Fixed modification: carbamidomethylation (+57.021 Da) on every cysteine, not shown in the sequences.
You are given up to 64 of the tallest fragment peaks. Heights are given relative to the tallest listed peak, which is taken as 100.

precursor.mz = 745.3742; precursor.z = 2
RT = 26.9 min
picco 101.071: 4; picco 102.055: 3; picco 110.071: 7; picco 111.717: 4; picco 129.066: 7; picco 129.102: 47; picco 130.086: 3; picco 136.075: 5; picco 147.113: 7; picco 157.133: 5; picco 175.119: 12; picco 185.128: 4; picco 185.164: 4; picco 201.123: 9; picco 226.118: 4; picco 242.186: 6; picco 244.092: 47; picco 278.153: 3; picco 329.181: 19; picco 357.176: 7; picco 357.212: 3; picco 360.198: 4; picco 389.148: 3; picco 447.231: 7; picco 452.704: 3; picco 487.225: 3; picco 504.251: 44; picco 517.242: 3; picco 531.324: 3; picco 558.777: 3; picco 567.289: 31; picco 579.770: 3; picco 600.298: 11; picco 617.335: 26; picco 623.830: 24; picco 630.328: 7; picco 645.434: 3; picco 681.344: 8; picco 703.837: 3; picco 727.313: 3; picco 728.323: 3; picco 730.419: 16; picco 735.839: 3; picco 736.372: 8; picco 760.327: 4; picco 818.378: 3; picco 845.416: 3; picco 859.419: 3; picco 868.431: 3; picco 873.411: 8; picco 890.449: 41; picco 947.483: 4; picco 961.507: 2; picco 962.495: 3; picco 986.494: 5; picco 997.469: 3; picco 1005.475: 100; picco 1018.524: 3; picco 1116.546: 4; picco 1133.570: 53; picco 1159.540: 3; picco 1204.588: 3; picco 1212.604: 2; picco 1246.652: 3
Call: GADIKDCLIGSGQR - near certain, 99%
PTMs: only the fixed ones
Chemical formula: C60H104N20O22S
Theoretical neutral mass: 1488.7355 Da
Backbone bonds with an ion: 11 of 13
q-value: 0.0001
Protein: Translation initiation factor eIF2B subunit gamma (EIF2B3, Q9NR50)
Residues: 418-431
Stretches of unproven order: G1-A2, G12-Q13
What each peak is:
picco 101.071: 4 (a2); picco 102.055: 3 (?); picco 110.071: 7 (?); picco 111.717: 4 (?); picco 129.066: 7 (b2); picco 129.102: 47 (?); picco 130.086: 3 (?); picco 136.075: 5 (?); picco 147.113: 7 (?); picco 157.133: 5 (?); picco 175.119: 12 (y1); picco 185.128: 4 (?); picco 185.164: 4 (?); picco 201.123: 9 (?); picco 226.118: 4 (?); picco 242.186: 6 (int(IK)); picco 244.092: 47 (b3); picco 278.153: 3 (?); picco 329.181: 19 (a4); picco 357.176: 7 (b4); picco 357.212: 3 (int(DIK)); picco 360.198: 4 (y3); picco 389.148: 3 (int(DCL)); picco 447.231: 7 (y4); picco 452.704: 3 (?); picco 487.225: 3 (y5-17); picco 504.251: 44 (y5); picco 517.242: 3 (int(IKDC)); picco 531.324: 3 (?); picco 558.777: 3 (y10-17^2); picco 567.289: 31 (y10^2); picco 579.770: 3 (?); picco 600.298: 11 (b6); picco 617.335: 26 (y6); picco 623.830: 24 (y11^2); picco 630.328: 7 (?); picco 645.434: 3 (?); picco 681.344: 8 (y12^2); picco 703.837: 3 (?); picco 727.313: 3 (?); picco 728.323: 3 (?); picco 730.419: 16 (y7); picco 735.839: 3 (?); picco 736.372: 8 (p-18^2); picco 760.327: 4 (b7); picco 818.378: 3 (?); picco 845.416: 3 (a8); picco 859.419: 3 (?); picco 868.431: 3 (?); picco 873.411: 8 (b8); picco 890.449: 41 (y8); picco 947.483: 4 (?); picco 961.507: 2 (?); picco 962.495: 3 (?); picco 986.494: 5 (b9); picco 997.469: 3 (?); picco 1005.475: 100 (y9); picco 1018.524: 3 (?); picco 1116.546: 4 (y10-17); picco 1133.570: 53 (y10); picco 1159.540: 3 (?); picco 1204.588: 3 (?); picco 1212.604: 2 (?); picco 1246.652: 3 (y11)

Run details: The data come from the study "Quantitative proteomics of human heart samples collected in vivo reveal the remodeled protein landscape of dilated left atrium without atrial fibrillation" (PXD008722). Material from Homo sapiens was analysed. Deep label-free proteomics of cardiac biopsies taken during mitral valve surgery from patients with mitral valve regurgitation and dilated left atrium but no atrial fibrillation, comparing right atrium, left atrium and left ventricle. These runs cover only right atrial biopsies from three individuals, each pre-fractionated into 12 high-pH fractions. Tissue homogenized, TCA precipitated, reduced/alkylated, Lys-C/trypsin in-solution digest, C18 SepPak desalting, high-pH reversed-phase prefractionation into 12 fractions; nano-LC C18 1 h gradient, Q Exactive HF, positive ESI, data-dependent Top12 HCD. Recorded for this sample: material: right atrium biopsy; clinical group: mitral valve regurgitation; fraction: 10. The digest was prepared with trypsin. Method used for fragmentation: HCD.